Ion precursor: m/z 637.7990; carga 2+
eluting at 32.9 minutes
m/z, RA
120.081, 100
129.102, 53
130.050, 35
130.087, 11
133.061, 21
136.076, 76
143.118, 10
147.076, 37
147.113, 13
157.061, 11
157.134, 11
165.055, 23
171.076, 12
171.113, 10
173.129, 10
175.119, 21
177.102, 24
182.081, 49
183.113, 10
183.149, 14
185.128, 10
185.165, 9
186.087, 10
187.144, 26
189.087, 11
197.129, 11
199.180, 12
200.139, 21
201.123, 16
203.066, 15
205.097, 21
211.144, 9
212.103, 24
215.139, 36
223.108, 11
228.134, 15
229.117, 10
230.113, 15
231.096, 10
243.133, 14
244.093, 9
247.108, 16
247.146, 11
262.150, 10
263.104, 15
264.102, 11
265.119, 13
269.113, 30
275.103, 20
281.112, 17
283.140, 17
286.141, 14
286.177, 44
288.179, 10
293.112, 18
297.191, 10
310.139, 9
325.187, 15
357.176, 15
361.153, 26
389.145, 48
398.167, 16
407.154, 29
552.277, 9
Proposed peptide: KLSDFGQETSY
Match probability: 0.35
Precursor neutral mass: 1273.583 Da
Annotation:
182.081 → y1
269.113 → y2
120.081 → immonium F
136.076 → immonium Y

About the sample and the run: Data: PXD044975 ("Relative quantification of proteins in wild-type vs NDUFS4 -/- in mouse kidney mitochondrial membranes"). The analysed material came from Mus musculus. Sample details: material: kidney mitochondrial membranes; genotype: Ndufs4 knockout (-/-); health: Leigh syndrome model; time: age 4-5 weeks. The peptides result from digestion with trypsin. These are HCD spectra acquired on Q Exactive HF.